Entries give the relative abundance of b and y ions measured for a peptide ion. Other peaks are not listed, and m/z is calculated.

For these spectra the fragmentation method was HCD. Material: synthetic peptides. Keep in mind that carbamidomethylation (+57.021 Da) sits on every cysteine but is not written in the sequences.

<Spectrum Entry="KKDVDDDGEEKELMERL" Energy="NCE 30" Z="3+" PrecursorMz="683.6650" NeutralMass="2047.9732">
<mz>129.102 132.102 257.197 288.203 372.224 417.246 459.758 524.279 548.286 586.320 617.311 630.291 661.370 674.824 694.812 701.346 732.338 751.354 789.851 790.413 816.373 839.385 896.899 918.508 960.946 1002.437 1047.550 1131.480</mz>
<I>1000 49 54 26 16 47 58 49 123 17 126 47 162 312 40 30 54 20 60 211 39 75 282 64 167 35 34 60</I>
<assignment>"b2^2" "y1" "b2" "y2" "b3" "y3" "y7^2" "y8^2" "y4" "b5" "y10^2" "b11^2" "y5" "y11^2" "b12^2" "b6" "y12^2" "b13^2" "y13^2" "y6" "b7" "y14^2" "y15^2" "y7" "y16^2" "b9" "y8" "b10"</assignment>
</Spectrum>

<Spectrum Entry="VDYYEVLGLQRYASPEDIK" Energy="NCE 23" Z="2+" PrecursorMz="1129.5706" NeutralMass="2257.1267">
<mz>147.113 260.197 375.224 378.166 601.319 670.272 688.351 745.404 759.388 769.340 794.938 882.424 922.452 939.446 999.976 1022.523 1052.530 1056.518 1078.553 1080.036 1206.611 1319.695 1336.690 1376.717 1499.753 1570.790 1657.822 1883.917 1998.944</mz>
<I>79 1000 140 35 379 116 177 37 59 104 52 66 46 40 149 730 35 160 53 28 59 33 66 158 46 157 243 47 452</I>
<assignment>"y1" "y2" "y3" "b3" "y5" "b5" "y6" "y13^2" "y7" "b6" "y14^2" "b7" "y8" "b8" "b17^2" "y17^2" "b9" "b18^2" "y9" "y18^2" "y10" "y11" "b11" "y12" "b12" "b13" "b14" "b16" "b17"</assignment>
</Spectrum>

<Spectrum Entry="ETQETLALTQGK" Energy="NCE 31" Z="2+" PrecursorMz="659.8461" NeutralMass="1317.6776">
<mz>147.113 204.134 231.098 332.193 359.156 433.241 488.199 546.325 589.246 617.362 702.330 730.446 773.368 831.493 886.452 960.536 1088.595</mz>
<I>62 312 123 294 190 766 58 538 51 1000 16 572 976 681 689 474 143</I>
<assignment>"y1" "y2" "b2" "y3" "b3" "y4" "b4" "y5" "b5" "y6" "b6" "y7" "b7" "y8" "b8" "y9" "y10"</assignment>
</Spectrum>

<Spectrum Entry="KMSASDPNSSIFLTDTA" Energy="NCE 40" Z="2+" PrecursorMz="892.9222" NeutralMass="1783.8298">
<mz>191.103 260.143 347.175 416.187 418.212 505.244 620.271 717.324 831.367 918.399 1005.431 1118.515 1265.583</mz>
<I>887 64 94 83 116 156 1000 90 146 69 265 361 79</I>
<assignment>"y2" "b2" "b3" "b8^2" "b4" "b5" "b6" "b7" "b8" "b9" "b10" "b11" "b12"</assignment>
</Spectrum>

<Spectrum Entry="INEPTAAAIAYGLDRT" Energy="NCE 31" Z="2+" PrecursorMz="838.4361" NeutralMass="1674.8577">
<mz>120.066 228.134 276.167 357.177 391.194 454.230 490.264 504.278 555.277 561.299 561.301 611.825 626.314 660.351 697.352 724.362 724.873 768.389 795.400 881.473 908.484 952.510 979.521 1050.558 1115.573 1121.595 1222.643 1319.695 1448.738 1562.781</mz>
<I>4 1000 256 461 102 11 7 59 22 428 428 4 72 295 66 406 22 75 790 20 473 15 590 491 5 254 170 891 109 16</I>
<assignment>"y1" "b2" "y2" "b3" "y3" "b4" "y9^2" "y4" "b5" "y5" "y11^2" "y12^2" "b6" "y13^2" "b7" "y6" "y14^2" "b8" "y7" "b9" "y8" "b10" "y9" "y10" "b11" "y11" "y12" "y13" "y14" "y15"</assignment>
</Spectrum>

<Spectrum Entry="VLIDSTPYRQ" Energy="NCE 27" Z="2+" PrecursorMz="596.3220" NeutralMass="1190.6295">
<mz>147.076 213.160 303.178 326.244 332.674 376.190 441.271 466.241 490.246 523.287 528.303 546.788 563.294 629.350 664.341 751.373 866.400 979.484 1045.568 1092.568</mz>
<I>72 1000 32 88 2 5 97 24 97 10 22 39 717 17 207 486 935 950 26 73</I>
<assignment>"y1" "b2" "y2" "b3" "y5^2" "y6^2" "b4" "y3" "y8^2" "b9^2" "b5" "y9^2" "y4" "b6" "y5" "y6" "y7" "y8" "b9" "y9"</assignment>
</Spectrum>

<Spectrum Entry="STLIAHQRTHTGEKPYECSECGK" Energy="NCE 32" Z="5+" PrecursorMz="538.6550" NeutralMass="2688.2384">
<mz>147.113 189.087 204.134 364.165 370.639 493.208 565.218 580.240 689.639 722.298 735.325 740.270 759.004 772.821 796.699 869.313 1032.376 1129.429</mz>
<I>138 429 102 203 38 113 237 225 228 85 449 237 1000 98 238 190 73 206</I>
<assignment>"y1" "b2" "y2" "y3" "y6^2" "y4" "y9^2" "y5" "y17^3" "y12^2" "y18^3" "y6" "y19^3" "y13^2" "y20^3" "y7" "y8" "y9"</assignment>
</Spectrum>

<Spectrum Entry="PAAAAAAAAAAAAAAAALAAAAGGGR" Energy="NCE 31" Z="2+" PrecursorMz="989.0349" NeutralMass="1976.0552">
<mz>169.097 175.119 240.134 289.162 311.171 346.183 382.208 417.220 453.246 488.258 524.283 559.295 595.320 630.332 666.357 737.394 743.416 808.431 814.453 879.468 885.490 950.505 956.527 1021.543 1027.564 1092.580 1098.601 1169.639 1240.676 1311.713 1382.750 1453.787</mz>
<I>173 94 339 69 476 207 707 207 864 233 1000 286 920 295 924 702 213 572 290 347 323 216 354 123 414 80 369 308 278 248 146 107</I>
<assignment>"b2" "y1" "b3" "y3" "b4" "y4" "b5" "y5" "b6" "y6" "b7" "y7" "b8" "y8" "b9" "b10" "y9" "b11" "y10" "b12" "y11" "b13" "y12" "b14" "y13" "b15" "y14" "y15" "y16" "y17" "y18" "y19"</assignment>
</Spectrum>

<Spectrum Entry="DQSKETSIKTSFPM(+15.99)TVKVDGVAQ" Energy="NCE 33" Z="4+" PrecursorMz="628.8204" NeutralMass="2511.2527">
<mz>147.076 218.114 230.114 244.093 331.125 445.217 458.759 459.220 532.276 559.788 588.262 642.328 675.350 676.838 689.310 713.693 716.394 725.365 732.700 757.063 789.402 889.426 898.940 916.510 1012.522 1352.669</mz>
<I>1000 342 19 113 38 39 31 24 18 16 29 17 30 51 29 18 21 25 29 43 25 68 41 31 25 23</I>
<assignment>"y1" "y2" "b4^2" "b2" "b3" "b8^2" "y9^2" "b4" "y10^2" "b10^2" "b5" "b17^3" "b18^3" "b12^2" "b6" "b19^3" "y7" "b13^2" "b20^3" "y21^3" "b22^3" "b8" "b16^2" "y9" "b18^2" "b12"</assignment>
</Spectrum>

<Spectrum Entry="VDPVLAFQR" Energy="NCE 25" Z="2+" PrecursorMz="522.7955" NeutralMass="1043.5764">
<mz>175.119 215.103 303.178 312.155 317.687 367.221 411.224 415.748 450.246 473.261 521.283 524.308 595.345 634.367 733.436 830.488 945.515</mz>
<I>11 78 9 36 3 3 29 1000 43 42 109 23 11 187 38 131 15</I>
<assignment>"y1" "b2" "y2" "b3" "y5^2" "y6^2" "b4" "y7^2" "y3" "y8^2" "y4" "b5" "b6" "y5" "y6" "y7" "y8"</assignment>
</Spectrum>

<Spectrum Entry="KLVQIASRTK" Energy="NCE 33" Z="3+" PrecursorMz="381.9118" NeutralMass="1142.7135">
<mz>147.113 235.160 242.186 246.150 248.160 281.669 338.211 341.255 402.240 404.262 451.775 469.313 491.294 499.311 508.317 562.331 582.397 675.415 803.473 902.542</mz>
<I>120 25 53 13 40 69 16 142 34 33 42 144 592 9 28 1000 51 354 144 13</I>
<assignment>"y1" "b4^2" "b2" "y4^2" "y2" "y5^2" "y6^2" "b3" "y7^2" "y3" "y8^2" "b4" "y4" "b9^2" "y9^2" "y5" "b5" "y6" "y7" "y8"</assignment>
</Spectrum>

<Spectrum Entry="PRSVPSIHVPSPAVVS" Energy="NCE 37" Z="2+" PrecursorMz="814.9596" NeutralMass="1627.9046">
<mz>205.118 254.161 437.748 440.262 472.277 487.283 535.809 579.325 624.346 627.851 656.361 663.370 712.904 737.430 755.430 874.489 973.558 1157.643</mz>
<I>31 35 910 64 146 385 26 165 57 18 98 342 134 464 25 485 1000 24</I>
<assignment>"y2" "b2" "b8^2" "b4" "y5" "b9^2" "b10^2" "b11^2" "b6" "b12^2" "y7" "b13^2" "b14^2" "b7" "y8" "b8" "b9" "b11"</assignment>
</Spectrum>

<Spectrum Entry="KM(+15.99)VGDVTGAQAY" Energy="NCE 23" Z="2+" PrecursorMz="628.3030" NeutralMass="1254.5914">
<mz>182.081 253.118 276.138 375.206 381.177 402.700 432.228 438.218 452.214 502.247 509.235 537.766 547.254 610.283 646.323 709.352 747.371 804.392 875.429 881.400 980.468 1003.488 1074.525</mz>
<I>428 703 42 81 166 89 16 349 19 753 59 1000 85 211 256 37 302 273 481 28 38 859 247</I>
<assignment>"y1" "y2" "b2" "b3" "y3" "b8^2" "b4" "b9^2" "y4" "b10^2" "y5" "b11^2" "b5" "y6" "b6" "y7" "b7" "b8" "b9" "y9" "y10" "b10" "b11"</assignment>
</Spectrum>